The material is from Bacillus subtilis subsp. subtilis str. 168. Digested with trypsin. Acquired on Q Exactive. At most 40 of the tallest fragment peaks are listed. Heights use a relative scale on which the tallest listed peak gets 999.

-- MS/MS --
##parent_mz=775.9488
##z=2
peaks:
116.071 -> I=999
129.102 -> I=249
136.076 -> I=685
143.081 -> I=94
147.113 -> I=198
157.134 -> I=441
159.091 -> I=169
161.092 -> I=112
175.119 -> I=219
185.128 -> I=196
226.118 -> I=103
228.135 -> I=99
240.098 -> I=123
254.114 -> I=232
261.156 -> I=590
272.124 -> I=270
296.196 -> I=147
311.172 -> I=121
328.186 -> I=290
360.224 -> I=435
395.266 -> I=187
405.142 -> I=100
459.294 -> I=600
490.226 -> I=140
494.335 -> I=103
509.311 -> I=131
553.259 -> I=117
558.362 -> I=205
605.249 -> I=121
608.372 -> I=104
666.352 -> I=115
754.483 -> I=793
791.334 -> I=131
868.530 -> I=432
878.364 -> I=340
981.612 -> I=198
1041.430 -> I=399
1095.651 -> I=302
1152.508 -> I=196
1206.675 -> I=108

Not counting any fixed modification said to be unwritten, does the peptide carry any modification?
Yes, it carries methylation on E3.

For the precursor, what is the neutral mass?
1549.883 Da, obtained as 2 × (m/z − 1.00728).

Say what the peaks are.
y1 = 147.113, y2 = 261.156, y3 = 360.224, y4 = 459.294, y5 = 558.362, y7 = 754.483, y8 = 868.530, y9 = 981.612, y10 = 1095.651, b2 = 185.128, b3 = 328.186, y1-H2O = 129.102, y11-NH3 = 1206.675, b5-NH3 = 553.259, b6-NH3 = 666.352, a2 = 157.134, internal NL = 228.135, internal E(+14.02)Q-H2O = 254.114, internal E(+14.02)Q = 272.124, internal PVV = 296.196, internal NPV = 311.172, internal PVVV = 395.266, internal PVVVV = 494.335

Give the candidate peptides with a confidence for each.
{"ALE(+14.02)QNLNPVVVVNK": 0.90}

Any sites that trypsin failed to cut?
Count: 0.